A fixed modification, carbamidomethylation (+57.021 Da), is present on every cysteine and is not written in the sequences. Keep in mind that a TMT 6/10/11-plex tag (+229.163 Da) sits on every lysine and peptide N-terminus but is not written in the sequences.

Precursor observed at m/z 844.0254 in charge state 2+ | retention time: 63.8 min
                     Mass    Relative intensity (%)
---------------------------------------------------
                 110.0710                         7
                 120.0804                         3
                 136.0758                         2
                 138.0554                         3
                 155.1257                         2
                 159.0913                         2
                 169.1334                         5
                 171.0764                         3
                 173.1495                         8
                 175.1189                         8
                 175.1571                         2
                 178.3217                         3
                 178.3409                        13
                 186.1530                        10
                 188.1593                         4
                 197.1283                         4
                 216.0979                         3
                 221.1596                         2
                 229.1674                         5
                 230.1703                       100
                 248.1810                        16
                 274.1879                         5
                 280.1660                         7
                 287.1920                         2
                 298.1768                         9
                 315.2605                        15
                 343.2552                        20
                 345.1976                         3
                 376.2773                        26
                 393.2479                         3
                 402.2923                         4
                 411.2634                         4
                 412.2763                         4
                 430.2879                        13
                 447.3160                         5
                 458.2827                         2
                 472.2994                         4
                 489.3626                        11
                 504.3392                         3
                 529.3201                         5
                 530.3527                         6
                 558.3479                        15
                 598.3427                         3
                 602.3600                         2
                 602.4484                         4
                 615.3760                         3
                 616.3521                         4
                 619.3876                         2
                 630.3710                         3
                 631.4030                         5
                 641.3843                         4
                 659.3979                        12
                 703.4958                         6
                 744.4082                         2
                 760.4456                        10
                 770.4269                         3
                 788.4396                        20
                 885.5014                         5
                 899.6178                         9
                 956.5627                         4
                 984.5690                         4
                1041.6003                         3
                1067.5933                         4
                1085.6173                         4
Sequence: LSQTEPVTLIK
How sure: 99%
Runners-up: none
Formula: C71[13C]8H137N15[15N]2O22 | Mass error: +1.7 ppm | Bond coverage: 10 of 10 | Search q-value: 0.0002 | Protein: Titin (TTN, Q8WZ42) | Protein positions: 9577-9587 | Protein's organism: Homo sapiens | Measured neutral mass: 1686.036 Da | Stretches of unproven order: none
Peak assignments: y1 at 376.2773; y2 at 489.3626; y3 at 602.4484; y4 at 703.4958; y6 at 899.6178; b1 at 343.2552; b2 at 430.2879; b3 at 558.3479; b4 at 659.3979; b5 at 788.4396; b6 at 885.5014; b7 at 984.5690; b8 at 1085.6173; b2-H2O at 412.2763; b4-H2O at 641.3843; b5-H2O at 770.4269; b8-H2O at 1067.5933; a1 at 315.2605; a2 at 402.2923; a3 at 530.3527; a4 at 631.4030; a5 at 760.4456; a7 at 956.5627; int(PVT-H2O) at 280.1660; int(PVT) at 298.1768; int(PVTL) at 411.2634; cleaved tag at 230.1703

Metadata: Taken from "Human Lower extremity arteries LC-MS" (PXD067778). Species of origin: Homo sapiens. The sample: material: lower extremity artery. Digest: trypsin. The mass spectrometer used was TripleTOF 5600, with HCD as the fragmentation method.